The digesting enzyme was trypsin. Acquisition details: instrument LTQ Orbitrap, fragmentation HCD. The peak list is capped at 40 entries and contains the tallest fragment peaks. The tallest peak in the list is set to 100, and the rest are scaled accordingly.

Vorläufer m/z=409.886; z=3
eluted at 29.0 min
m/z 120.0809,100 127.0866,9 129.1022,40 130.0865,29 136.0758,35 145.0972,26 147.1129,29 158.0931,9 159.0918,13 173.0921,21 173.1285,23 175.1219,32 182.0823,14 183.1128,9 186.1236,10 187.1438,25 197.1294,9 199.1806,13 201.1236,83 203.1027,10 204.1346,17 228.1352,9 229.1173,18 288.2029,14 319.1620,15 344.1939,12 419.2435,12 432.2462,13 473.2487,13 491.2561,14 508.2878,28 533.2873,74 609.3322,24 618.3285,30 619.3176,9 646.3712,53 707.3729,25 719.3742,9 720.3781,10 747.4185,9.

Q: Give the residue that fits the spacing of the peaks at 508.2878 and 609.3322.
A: Subtraction gives 101.0444, which matches the residue mass of threonine (T) (101.0477).

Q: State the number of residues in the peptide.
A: 11 residues in total.

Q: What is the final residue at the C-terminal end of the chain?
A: Arginine (R).

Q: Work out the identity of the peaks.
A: 120.08 imm. F, 158.09 y1-17, 175.12 y1, 186.12 b2, 344.19 b4, 473.25 b5-18, 491.26 b5, 508.29 y4, 609.33 y5, 619.32 b6, 719.37 y6-18, 720.38 b7

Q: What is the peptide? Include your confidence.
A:
1) KGSAFQTVSFR (0.99)

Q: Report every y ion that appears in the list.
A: y1, y4 and y5.